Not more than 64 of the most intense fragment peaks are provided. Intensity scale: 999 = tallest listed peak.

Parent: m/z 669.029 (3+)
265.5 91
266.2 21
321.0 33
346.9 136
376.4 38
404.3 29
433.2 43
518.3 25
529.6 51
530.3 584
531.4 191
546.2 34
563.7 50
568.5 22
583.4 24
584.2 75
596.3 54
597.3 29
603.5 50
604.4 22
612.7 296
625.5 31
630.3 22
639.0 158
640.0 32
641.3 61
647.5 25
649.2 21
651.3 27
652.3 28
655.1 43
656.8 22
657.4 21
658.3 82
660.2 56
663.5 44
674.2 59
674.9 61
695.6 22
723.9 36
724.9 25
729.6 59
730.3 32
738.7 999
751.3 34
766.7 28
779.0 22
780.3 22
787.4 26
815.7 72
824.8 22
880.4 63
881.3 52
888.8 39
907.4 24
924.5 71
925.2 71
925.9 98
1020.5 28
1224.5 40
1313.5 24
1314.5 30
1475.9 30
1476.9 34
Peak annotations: {"y2": 433.2, "y3": 530.3, "y3^2": 265.5, "y4": 658.3, "b7": 751.3, "b8": 880.4, "b11^2": 603.5, "b12^2": 639.0, "b14": 1475.9, "b14^2": 738.7, "y3 M+1": 531.4, "b14 M+1": 1476.9}
Leading candidate: NPFAHLAEPLDAAQPGK[+229.1629] (99%)
Matched intensity: 50% | Bonds covered: 7 of 16 | Source protein: Cytoplasmic aconitate hydratase (Aco1, P28271) | Position in protein: 3-19 | Residues the ladder does not order: N1-A7, P9-D11, G16-K17

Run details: Sample origin: Mus musculus. Sample conditions: material: liver; strain: Collaborative Cross inbred strains (mixed); mixed: 10 Collaborative Cross mice of both sexes plus pooled reference channel. Cleavage enzyme: trypsin. Precursors were fragmented using CID; instrument: Orbitrap Fusion Lumos. Fragment tolerance: 0.5 m/z.